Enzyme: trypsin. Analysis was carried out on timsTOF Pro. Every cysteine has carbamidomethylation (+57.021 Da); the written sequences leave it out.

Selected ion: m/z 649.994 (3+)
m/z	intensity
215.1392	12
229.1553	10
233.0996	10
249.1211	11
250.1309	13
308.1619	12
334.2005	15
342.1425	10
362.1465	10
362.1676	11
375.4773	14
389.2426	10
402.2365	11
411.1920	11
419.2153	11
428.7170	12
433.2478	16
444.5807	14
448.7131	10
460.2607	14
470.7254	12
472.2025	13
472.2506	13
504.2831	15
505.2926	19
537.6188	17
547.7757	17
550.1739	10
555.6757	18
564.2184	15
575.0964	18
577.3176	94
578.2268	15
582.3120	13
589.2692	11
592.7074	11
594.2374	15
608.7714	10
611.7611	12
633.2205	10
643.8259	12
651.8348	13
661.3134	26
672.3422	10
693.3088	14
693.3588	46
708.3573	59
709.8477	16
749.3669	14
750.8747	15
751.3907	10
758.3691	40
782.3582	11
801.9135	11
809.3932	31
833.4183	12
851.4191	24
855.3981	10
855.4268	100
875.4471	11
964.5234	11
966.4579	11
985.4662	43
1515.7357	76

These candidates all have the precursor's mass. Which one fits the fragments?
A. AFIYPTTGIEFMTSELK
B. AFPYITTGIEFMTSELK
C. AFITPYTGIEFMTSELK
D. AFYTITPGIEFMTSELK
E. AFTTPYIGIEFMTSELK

C fits best. How many b and y ions does each candidate match? 7 for A, 7 for B, 11 for C, 6 for D and 6 for E.

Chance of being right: 99%
Marked peaks: 215.1392 (int IT), 362.1676 (int TPY), 389.2426 (y3), 419.2153 (y7-H2O++), 433.2478 (b4), 577.3176 (y5), 661.3134 (int PYTGIE), 693.3588 (b6), 708.3573 (y6), 709.8477 (y12++), 749.3669 (y13-H2O++), 758.3691 (y13++), 833.4183 (b8-H2O), 851.4191 (b8), 855.4268 (y7), 964.5234 (b9), 966.4579 (y8-H2O), 1515.7357 (y13)